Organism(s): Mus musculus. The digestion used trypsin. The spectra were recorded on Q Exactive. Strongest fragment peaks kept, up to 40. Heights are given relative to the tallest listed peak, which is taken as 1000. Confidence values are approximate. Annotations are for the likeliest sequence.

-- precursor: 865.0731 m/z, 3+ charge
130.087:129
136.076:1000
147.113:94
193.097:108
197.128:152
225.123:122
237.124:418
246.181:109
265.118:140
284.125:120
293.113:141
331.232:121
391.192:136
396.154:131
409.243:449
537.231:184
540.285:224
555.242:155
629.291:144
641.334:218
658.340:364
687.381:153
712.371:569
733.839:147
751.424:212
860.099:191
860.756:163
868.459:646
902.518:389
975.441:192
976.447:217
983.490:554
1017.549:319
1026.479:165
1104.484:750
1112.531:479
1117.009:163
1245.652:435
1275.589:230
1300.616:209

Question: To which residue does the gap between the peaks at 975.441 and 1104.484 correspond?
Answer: Observed 129.043, residue mass 129.043, matched to glutamate (E).

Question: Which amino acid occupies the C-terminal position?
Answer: The residue is lysine (K).

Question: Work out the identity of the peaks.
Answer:
m/z 130.087: y1-NH3+
m/z 136.076: Imm-Y
m/z 147.113: y1+
m/z 197.128: a2+
m/z 225.123: b2+
m/z 237.124: TY-CO internal
m/z 246.181: y2+
m/z 265.118: TY internal
m/z 293.113: YE internal
m/z 409.243: y3+
m/z 537.231: b5-H2O+
m/z 540.285: y4+
m/z 555.242: b5+
m/z 629.291: y11-H2O++
m/z 641.334: y5+
m/z 712.371: y6+
m/z 868.459: y8+
m/z 975.441: b8+
m/z 976.447: b8+ isotope
m/z 983.490: y9+
m/z 1104.484: b9+
m/z 1112.531: y10+
m/z 1275.589: y11+
m/z 1300.616: b11-H2O+

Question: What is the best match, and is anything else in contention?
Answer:
1) [Gln->pyro-Glu]-QLENSEKYEITYEDGVATMYVK, 99%

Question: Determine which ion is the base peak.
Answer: m/z 136.076 is labelled Imm-Y, which refers to the immonium ion of tyrosine.

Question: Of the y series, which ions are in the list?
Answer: y1, y2, y3, y4, y5, y6, y8, y9, y10 and y11.